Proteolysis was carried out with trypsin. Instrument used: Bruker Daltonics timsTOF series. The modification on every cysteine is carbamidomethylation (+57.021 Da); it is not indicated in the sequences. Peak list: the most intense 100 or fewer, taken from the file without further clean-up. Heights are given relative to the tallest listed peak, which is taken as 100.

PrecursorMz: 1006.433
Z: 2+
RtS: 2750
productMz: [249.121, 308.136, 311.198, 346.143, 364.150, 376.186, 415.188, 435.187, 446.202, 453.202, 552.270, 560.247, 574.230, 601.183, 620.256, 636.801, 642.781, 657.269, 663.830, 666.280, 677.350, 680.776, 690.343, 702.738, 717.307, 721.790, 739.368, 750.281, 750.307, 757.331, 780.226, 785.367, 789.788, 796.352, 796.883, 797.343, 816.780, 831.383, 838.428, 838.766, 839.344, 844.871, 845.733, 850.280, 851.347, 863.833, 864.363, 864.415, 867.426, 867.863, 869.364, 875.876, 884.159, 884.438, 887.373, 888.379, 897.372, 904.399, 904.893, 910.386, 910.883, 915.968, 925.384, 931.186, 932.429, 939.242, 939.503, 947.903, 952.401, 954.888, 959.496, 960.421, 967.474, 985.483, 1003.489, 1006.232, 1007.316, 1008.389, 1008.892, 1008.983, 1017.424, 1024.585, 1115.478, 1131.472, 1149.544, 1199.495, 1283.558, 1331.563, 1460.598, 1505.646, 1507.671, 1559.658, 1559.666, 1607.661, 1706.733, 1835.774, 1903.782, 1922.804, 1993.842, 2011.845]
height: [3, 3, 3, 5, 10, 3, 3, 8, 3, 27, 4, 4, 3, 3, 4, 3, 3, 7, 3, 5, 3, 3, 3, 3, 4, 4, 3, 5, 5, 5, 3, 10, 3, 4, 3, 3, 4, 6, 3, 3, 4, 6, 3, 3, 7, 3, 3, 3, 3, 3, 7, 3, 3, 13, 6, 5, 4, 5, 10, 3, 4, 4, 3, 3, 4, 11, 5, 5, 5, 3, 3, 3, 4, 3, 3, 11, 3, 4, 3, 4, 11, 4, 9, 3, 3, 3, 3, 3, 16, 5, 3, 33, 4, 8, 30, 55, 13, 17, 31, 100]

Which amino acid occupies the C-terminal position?
Alanine [A].

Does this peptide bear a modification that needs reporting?
Modifications to report: none.

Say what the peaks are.
a2+: 249.121
a3+: 364.150
internal-FDL: 376.186
y4-H2O+: 435.187
y4+: 453.202
y5+: 552.270
b12-H2O++: 657.269
b12++: 666.280
b13-H2O++: 721.790
b15-H2O++: 844.871
b8-H2O+: 869.364
b8+: 887.373
b8+ isotope: 888.379
y8+: 897.372
b10+: 1115.478
b12+: 1331.563
b13+: 1460.598
b14+: 1559.666
b15+: 1706.733
b16+: 1835.774
b17+: 1922.804
precursor+: 2011.845

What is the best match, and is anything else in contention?
EFDLHGGMEVTDEVFESA
Certainty: very high
Other possibilities: none